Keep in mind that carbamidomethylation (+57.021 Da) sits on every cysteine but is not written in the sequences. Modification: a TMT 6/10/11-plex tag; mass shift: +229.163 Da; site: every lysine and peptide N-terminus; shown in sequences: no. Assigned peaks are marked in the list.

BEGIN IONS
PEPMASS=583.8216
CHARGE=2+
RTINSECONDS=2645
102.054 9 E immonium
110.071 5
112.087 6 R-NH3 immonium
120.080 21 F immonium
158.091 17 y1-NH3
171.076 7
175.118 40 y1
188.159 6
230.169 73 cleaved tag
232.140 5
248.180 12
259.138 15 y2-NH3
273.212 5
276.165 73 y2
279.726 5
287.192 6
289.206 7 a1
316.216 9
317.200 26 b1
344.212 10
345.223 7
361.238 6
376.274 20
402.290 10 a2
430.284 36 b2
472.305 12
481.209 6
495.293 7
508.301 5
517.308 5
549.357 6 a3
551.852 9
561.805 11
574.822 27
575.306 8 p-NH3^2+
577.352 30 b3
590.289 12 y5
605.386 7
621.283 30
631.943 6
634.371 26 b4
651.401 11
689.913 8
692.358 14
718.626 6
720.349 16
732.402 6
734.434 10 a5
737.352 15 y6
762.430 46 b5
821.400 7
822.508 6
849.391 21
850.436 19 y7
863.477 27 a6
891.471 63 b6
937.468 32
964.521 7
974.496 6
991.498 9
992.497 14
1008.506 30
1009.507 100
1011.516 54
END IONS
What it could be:
1. SLFGQETR (very high)
PTMs: only the fixed ones
Molecular formula: C48[13C]4H84N13[15N]O16
Calculated mass: 1165.6294 Da
Intensity explained: 51%
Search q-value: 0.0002
Measured neutral mass: 1165.629 Da

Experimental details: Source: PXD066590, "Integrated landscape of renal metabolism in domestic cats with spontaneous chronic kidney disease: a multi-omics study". Material from Felis catus was analysed. The sample: material: kidney cortex. Digestion of the proteins employed trypsin. Recorded on Orbitrap Fusion Lumos.